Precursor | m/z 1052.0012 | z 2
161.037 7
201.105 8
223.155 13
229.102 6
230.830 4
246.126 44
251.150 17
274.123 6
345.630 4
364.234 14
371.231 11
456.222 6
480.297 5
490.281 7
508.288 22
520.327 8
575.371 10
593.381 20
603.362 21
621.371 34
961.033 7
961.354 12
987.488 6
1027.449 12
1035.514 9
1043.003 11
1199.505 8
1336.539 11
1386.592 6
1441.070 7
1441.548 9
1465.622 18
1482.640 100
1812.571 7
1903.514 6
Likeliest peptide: EKLHIPWGDNSNQQHGDK
Match confidence: highly likely, 90%
Competing matches: none
Mods: none
Elemental formula: C90H135N29O30
Mass error: -2.4 ppm
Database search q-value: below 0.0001
Order not shown by the fragments: K2-L3, P6-W7, G8-D9, N10-Q14, H15-K18
Fragment matches: 1482.640 (y13), 621.371 (b5), 508.288 (b4), 603.362 (b5-H2O), 593.381 (a5), 1465.622 (y13-NH3), 251.150 (internal-LH), 364.234 (internal-LHI), 223.155 (internal-LH-CO), 1027.449 (y9), 371.231 (b3), 1043.003 (precursor-H2O 2+), 1199.505 (y11), 490.281 (b4-H2O), 456.222 (y4), 987.488 (y17 2+), 480.297 (a4)

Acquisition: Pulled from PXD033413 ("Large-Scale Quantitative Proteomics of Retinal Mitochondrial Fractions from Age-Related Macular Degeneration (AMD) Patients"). The material is from Homo sapiens. RPE pellets freeze/thawed, differential centrifugation to organelle-enriched fraction; surfactant cocktail extraction, precipitation, on-pellet tryptic digestion; nano-LC (65 cm C18, 180 min) Orbitrap Fusion Lumos DDA, HCD, 240k MS1 (IonStar label-free). Recorded for this sample: material: retinal pigment epithelium, organelle-enriched fraction; clinical group: no AMD (Minnesota Grading System stage 1). The proteins had been digested by trypsin. Analysis was carried out on Orbitrap Fusion Lumos.